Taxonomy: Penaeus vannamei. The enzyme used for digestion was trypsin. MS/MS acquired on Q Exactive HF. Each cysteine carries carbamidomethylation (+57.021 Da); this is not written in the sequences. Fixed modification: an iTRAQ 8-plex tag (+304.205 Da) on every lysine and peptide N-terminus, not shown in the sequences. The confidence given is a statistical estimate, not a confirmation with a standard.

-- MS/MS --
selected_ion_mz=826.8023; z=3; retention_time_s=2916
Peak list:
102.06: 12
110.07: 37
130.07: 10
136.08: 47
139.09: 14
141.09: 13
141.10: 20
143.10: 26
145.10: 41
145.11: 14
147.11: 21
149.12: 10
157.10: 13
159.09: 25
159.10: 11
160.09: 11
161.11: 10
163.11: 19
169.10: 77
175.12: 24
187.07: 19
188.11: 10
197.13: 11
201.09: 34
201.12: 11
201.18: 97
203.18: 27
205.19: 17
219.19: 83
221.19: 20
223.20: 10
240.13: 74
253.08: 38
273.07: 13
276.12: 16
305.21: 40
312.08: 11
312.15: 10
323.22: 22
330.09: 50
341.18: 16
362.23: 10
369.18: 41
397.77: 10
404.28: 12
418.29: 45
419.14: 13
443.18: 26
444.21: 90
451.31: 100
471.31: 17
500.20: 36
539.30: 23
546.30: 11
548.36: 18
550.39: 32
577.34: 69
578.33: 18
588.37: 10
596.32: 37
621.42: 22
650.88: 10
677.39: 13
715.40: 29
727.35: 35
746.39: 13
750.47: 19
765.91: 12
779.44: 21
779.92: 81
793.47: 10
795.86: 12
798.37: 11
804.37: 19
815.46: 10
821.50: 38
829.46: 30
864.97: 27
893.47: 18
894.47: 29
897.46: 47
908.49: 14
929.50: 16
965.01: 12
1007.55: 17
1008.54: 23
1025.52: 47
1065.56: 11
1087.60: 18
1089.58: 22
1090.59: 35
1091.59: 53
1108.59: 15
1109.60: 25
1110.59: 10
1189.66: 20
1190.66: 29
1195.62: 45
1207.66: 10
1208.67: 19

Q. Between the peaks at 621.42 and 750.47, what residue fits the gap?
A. The difference is 129.05, which corresponds to glutamate (E), residue mass 129.04.

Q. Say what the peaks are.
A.
451.31 y1 +K
550.39 y2 +V
621.42 y3 +A
750.47 y4 +E
821.50 y5 +A
362.23 b1 +G
397.77 b2^2 +K
471.31 b3^2 +F
577.34 b5^2 +PD
650.88 b6^2 +F
715.40 b7^2 +E
779.92 b8^2 +E
829.46 b9^2 +V
864.97 b10^2 +A
929.50 b11^2 +E
965.01 b12^2 +A
102.06 imm E

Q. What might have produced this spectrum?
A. GKFPDFEEVAEAVK
Probability correct: 0.99
Other contenders: -

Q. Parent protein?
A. Putative cubilin (C7M84_004332, A0A3R7QFC9), residues 298 to 311.

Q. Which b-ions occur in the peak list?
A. b1, b2, b3, b5, b6, b7, b8, b9, b10, b11 and b12.

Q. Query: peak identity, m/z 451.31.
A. That's y1 at m/z 451.31, in other words the last residue (K), charge 1+.

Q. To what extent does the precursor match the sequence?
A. The theoretical m/z is 826.8051, which gives an error of -3.4 ppm.